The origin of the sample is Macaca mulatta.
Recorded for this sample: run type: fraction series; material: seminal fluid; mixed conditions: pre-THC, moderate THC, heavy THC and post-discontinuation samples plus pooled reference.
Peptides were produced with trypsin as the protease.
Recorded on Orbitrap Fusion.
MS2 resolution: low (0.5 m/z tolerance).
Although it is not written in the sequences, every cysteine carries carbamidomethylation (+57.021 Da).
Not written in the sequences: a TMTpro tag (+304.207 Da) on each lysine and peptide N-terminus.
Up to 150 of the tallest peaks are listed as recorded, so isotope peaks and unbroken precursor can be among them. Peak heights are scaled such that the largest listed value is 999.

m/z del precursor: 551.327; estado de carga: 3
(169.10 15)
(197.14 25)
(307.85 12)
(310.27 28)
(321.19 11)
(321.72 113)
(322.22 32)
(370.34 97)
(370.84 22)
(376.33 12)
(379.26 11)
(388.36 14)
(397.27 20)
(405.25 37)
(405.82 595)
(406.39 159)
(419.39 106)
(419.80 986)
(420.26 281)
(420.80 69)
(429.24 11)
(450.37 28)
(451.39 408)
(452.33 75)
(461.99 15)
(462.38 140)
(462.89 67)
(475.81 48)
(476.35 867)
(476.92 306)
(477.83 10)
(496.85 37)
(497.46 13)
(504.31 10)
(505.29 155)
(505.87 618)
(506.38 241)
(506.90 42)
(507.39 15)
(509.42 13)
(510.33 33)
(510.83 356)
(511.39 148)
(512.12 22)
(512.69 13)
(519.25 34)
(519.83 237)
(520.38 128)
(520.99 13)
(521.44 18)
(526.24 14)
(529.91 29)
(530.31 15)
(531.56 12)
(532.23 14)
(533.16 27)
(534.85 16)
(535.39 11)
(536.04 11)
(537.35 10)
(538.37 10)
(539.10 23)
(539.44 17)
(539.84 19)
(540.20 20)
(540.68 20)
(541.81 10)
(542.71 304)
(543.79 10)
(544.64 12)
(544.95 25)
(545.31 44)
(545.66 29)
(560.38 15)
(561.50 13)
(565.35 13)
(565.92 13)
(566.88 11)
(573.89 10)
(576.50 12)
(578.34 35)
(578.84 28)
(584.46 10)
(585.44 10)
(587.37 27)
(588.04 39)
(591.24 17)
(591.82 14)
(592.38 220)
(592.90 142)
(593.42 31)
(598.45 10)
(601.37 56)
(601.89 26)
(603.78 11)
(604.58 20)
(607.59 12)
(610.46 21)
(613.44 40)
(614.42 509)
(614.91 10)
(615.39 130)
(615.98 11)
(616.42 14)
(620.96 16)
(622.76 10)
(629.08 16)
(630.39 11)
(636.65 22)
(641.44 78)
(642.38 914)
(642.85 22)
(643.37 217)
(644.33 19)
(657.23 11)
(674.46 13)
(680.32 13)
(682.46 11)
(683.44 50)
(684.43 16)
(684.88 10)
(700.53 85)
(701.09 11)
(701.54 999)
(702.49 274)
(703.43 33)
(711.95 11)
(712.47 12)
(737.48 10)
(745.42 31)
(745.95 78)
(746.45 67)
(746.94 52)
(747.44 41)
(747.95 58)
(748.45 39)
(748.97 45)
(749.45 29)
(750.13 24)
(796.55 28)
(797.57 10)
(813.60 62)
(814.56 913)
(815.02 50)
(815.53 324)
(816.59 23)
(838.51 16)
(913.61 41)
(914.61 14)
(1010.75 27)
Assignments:
451.39 y1
614.42 y2
701.54 y3
814.56 y4
913.61 y5
1010.75 y6
505.87 y6^2+
505.29 b2
642.38 b3
321.72 b3^2+
370.34 b4^2+
419.80 b5^2+
476.35 b6^2+
519.83 b7^2+
601.37 b8^2+
683.44 y3-H2O
796.55 y4-H2O
510.83 b7-H2O^2+
592.38 b8-H2O^2+
452.33 y1 M+1
684.43 y3-H2O M+1
702.49 y3 M+1
797.57 y4-H2O M+1
914.61 y5 M+1
Likeliest peptide: AEHPVISYK
Certainty: firm, 99%
Intensity explained: 58%
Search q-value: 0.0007
Stretches of unproven order: A1-E2